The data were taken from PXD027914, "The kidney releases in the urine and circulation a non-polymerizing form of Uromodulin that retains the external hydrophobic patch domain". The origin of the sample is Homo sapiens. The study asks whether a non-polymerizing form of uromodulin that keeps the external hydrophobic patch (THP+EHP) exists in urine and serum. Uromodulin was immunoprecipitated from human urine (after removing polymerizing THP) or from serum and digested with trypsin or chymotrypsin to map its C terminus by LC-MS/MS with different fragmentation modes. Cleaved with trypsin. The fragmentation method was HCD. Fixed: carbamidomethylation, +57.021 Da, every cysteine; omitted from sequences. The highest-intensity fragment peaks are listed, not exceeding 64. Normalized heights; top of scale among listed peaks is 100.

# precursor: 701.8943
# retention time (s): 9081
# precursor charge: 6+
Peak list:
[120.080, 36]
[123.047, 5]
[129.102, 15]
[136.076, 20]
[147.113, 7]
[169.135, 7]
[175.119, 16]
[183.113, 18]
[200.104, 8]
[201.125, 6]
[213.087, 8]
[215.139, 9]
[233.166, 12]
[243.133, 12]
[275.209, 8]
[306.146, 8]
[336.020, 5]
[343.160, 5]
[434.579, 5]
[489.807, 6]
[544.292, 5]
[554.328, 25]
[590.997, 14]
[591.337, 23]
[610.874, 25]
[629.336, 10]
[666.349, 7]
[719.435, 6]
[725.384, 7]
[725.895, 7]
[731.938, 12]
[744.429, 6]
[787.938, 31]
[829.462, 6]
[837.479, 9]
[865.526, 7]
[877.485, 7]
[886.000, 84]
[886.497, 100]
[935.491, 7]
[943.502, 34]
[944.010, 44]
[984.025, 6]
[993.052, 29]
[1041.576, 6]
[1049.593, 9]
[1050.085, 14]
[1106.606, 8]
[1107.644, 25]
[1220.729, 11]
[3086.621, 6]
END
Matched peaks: 120.080 imm(F) | 136.076 imm(Y) | 175.119 y(1) | 200.104 internal AQ | 213.087 internal DP | 215.139 internal LE-28 | 243.133 internal LE | 306.146 internal TGF | 489.807 b(10)^2+ | 544.292 y(9)-17^2+ | 554.328 b(11)^2+ | 590.997 y(15)^3+ | 610.874 b(12)^2+ | 629.336 y(16)^3+ | 666.349 y(5) | 731.938 b(14)^2+ | 744.429 y(12)^2+ | 787.938 y(13)^2+ | 837.479 y(14)^2+ | 865.526 b(9) | 877.485 y(15)-17^2+ | 886.000 y(15)^2+ | 886.497 y(15)^2+ 13C | 943.502 y(16)^2+ | 944.010 y(16)^2+ 13C | 984.025 y(17)-18^2+ | 993.052 y(17)^2+ | 1049.593 y(18)^2+ | 1107.644 b(11) | 1220.729 b(12)
Candidate sequences:
- IGLVRPGTALELLEAQAATGFIVDPVSNLRLPVEEAYKR [0.90]
Precursor error: +0.2 ppm
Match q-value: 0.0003
Protein: Desmoplakin (DSP, P15924)
Protein's organism: Homo sapiens
Measured neutral mass: 4205.322 Da